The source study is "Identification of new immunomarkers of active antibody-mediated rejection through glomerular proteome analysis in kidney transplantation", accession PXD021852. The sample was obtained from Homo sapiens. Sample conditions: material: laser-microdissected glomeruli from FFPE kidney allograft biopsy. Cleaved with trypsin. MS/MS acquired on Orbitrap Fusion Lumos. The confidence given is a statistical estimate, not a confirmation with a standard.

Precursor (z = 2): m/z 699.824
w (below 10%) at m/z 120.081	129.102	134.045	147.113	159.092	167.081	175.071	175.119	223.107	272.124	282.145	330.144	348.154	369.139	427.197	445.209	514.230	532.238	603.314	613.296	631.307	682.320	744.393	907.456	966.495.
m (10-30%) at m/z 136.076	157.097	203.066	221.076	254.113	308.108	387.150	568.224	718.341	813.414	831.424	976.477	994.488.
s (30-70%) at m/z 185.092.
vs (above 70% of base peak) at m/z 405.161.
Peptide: SPPSYSVLYPSSD, good, 85%; SPPSYVSLYPSSD, speculative, 10%
These differ by one swap of neighbours.
Modifications: none
Formula: C63H91N13O23
Share of listed intensity explained: 86%
Backbone bonds with an ion: 9 of 12
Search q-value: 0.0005
Organism: Homo sapiens
Neutral mass: 1397.633 Da
Termini: one end was not made by the enzyme
Residues the ladder does not order: S1-P2, S4-Y5, S6-V7
Peaks accounted for for the first candidate:
* 405.16 = y4
* 185.09 = b2
* 831.42 = b8
* 221.08 = y2
* 568.22 = y5
* 994.49 = b9
* 136.08 = imm Y
* 976.48 = b9-H2O
* 157.10 = a2
* 387.15 = y4-H2O
* 813.41 = b8-H2O
* 203.07 = y2-H2O
* 254.11 = int PSS-H2O
* 308.11 = y3
* 718.34 = b7
* 532.24 = b5
* 445.21 = int PPSY
* 631.31 = int PPSYSV
* 514.23 = b5-H2O
* 282.15 = b3
* 167.08 = b2-H2O
* 272.12 = int PSS
* 175.07 = int SS
* 134.05 = y1
* 966.50 = a9
* 348.15 = int PSY
* 330.14 = int PSY-H2O